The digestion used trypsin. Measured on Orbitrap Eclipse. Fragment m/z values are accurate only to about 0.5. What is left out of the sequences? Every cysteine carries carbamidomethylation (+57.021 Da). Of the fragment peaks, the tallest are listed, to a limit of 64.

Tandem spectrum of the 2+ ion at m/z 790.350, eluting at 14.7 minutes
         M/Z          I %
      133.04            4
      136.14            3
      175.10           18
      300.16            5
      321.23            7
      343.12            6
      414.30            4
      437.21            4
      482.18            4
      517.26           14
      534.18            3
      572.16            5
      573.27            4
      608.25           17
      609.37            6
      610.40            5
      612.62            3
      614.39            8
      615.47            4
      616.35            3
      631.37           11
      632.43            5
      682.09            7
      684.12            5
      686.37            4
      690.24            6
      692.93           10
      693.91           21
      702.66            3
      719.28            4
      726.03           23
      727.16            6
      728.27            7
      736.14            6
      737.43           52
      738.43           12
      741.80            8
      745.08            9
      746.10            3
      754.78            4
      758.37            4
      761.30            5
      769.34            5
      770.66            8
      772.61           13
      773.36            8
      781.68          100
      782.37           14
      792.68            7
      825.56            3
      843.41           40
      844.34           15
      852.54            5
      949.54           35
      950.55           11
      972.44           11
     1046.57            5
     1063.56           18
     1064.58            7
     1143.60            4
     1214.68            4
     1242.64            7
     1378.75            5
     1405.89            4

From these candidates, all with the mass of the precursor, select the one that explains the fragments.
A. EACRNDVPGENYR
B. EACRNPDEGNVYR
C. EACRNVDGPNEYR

Which one? B, EACRNPDEGNVYR. b and y ions that find a matching peak: 11 for A, 19 for B and 10 for C.

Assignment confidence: confident
Ions assigned: p-H2O^2+ 781.68, y6 737.43, b7 843.41, y8 949.54, y12^2+ 726.03, y9 1063.56, y1 175.10, y5 608.25, b7 iso1 844.34, b4 517.26, y6 iso1 738.43, b8 972.44, y8 iso1 950.55, b5 631.37, b5-NH3 614.39, y2-NH3 321.23, b6 728.27, y9 iso1 1064.58, b11 1242.64, b3-H2O 343.12, y5 iso1 609.37, b5 iso1 632.43, y7 852.54, y9-NH3 1046.57, b10 1143.60, y3 437.21, Y immonium 136.14